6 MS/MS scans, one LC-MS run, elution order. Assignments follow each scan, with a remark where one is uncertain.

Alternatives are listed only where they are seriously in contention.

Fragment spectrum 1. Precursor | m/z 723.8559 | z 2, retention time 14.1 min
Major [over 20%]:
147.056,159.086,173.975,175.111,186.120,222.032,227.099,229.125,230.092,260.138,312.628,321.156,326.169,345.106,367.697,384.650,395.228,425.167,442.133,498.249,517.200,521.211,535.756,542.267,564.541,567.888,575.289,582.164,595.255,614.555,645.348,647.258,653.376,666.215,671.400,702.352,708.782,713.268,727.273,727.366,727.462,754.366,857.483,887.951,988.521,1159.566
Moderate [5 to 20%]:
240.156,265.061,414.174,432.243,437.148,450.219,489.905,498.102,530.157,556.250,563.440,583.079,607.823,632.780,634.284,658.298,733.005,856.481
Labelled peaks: y1 +R = 175.11 | y6 = 671.40 | y8 +GE = 857.48 | y9 +M = 988.52 | y11 +GN = 1159.57 | b6 = 647.26 | a1 = 147.06 | a2 = 260.14
Suggested sequence: C[+71.0371]IGNMGEPASLKR
Confidence: probable, 90%

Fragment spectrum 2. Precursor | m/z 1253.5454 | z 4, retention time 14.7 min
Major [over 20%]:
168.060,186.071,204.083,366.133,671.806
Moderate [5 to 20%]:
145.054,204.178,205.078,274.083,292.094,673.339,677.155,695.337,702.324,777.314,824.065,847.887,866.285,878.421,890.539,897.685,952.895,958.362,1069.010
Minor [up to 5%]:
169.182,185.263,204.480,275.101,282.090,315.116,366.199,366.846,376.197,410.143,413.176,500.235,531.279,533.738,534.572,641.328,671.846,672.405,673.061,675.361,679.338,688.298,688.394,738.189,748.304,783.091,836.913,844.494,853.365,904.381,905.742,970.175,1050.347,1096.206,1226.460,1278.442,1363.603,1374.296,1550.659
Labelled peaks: -
Suggested sequence: unassigned

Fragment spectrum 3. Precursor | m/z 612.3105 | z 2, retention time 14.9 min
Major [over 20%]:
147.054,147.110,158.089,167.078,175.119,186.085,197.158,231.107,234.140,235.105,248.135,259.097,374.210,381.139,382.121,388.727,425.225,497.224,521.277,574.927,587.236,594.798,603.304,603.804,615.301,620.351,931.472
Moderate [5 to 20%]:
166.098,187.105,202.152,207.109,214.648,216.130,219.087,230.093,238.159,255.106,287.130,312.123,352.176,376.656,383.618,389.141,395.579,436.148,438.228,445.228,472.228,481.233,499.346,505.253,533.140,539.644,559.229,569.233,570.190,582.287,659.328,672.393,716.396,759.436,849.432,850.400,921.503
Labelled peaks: y1 +R = 175.12 | y3 +QA = 374.21 | y4 +F = 521.28 | y5 +V = 620.35 | y6++ +R = 388.73 | b6++ = 352.18 | b7 +F = 850.40 | y1-NH3 = 158.09 | y8-NH3 = 931.47 | b8-NH3++ = 481.23 | a2 = 248.14 | prec-H2O++ = 603.30 | prec-NH3++ = 603.80
Suggested sequence: QFGDRVFQAR
Confidence: probable, 85%
Lower-ranked matches: another sequence or form (unlikely, 15%)

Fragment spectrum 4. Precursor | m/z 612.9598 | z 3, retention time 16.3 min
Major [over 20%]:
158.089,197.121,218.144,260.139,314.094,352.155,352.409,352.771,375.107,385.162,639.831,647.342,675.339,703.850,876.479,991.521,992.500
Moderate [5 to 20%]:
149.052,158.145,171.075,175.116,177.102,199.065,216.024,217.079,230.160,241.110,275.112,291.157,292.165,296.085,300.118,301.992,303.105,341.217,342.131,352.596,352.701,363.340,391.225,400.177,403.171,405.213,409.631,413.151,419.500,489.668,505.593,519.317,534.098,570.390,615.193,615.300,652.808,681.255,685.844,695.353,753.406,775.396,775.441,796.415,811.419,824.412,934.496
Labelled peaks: y1 +R = 175.12 | y3 +VM = 405.21 | y5 +EI = 647.34 | y6 +K = 775.44 | y7 +T = 876.48 | y8 +D = 991.52 | y10++ +C[+71.0371]L = 639.83 | y11++ +A = 675.34 | y12++ +G = 703.85 | y13++ +V = 753.41 | b2 +ES = 217.08 | y1-NH3 = 158.09 | y12-NH3++ = 695.35 | b2-H2O = 199.07 | b3-H2O = 314.09 | b4-H2O = 413.15 | internal GAC[+71.0371] = 303.11
Suggested sequence: ESDVGAC[+71.0371]LDTKEIVMR
Confidence: probable, 90%

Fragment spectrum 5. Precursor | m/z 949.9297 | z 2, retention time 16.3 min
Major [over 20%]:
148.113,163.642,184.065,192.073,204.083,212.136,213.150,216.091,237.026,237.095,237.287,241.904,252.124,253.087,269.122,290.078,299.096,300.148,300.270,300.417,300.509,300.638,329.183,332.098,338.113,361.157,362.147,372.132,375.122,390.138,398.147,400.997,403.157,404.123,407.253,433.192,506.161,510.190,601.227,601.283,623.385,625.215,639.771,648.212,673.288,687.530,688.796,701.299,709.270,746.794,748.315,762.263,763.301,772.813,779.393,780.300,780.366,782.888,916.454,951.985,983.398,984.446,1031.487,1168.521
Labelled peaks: y3 +FLK = 407.25 | y7 = 779.39 | y8 +H = 916.45 | y9 +D = 1031.49 | y10 +H = 1168.52 | b2 +TN = 216.09 | b3 +C[+71.0371] = 390.14 | b8 = 983.40 | b13++ = 746.79 | b3-H2O = 372.13 | b5-NH3 = 601.23 | a3 = 362.15
Suggested sequence: TNC[+71.0371]DLLHDHGEADFLK
Confidence: probable, 90%

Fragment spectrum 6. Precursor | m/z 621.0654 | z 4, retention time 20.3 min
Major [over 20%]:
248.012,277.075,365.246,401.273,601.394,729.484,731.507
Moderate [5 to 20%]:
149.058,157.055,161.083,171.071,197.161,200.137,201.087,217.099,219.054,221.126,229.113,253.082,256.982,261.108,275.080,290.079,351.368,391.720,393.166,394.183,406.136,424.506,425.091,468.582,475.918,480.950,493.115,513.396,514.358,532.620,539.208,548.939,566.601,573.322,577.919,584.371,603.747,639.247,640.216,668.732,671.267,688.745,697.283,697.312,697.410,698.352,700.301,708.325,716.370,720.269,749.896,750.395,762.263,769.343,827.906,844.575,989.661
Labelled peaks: y3 +LIR = 401.27 | y4 +I = 514.36 | y5 +S = 601.39 | y6 +K = 729.48 | y6++ = 365.25 | y8 +FL = 989.66 | y13++ = 749.90 | b10+++ = 393.17 | y5-NH3 = 584.37 | y13++ 13C = 750.40
Suggested sequence: TNC[+71.0371]DLLHDHGEADFLKSILIR
Confidence: probable, 90%

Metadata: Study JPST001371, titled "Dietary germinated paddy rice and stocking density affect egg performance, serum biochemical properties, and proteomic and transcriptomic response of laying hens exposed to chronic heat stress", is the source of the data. Derived from Gallus gallus. Experimental condition: strain: Hy-line Brown; material: serum; heat stress: chronic cyclic 27-35 °C; method: nanoLC-MS/MS Q-TOF positive mode. The proteins had been digested by trypsin.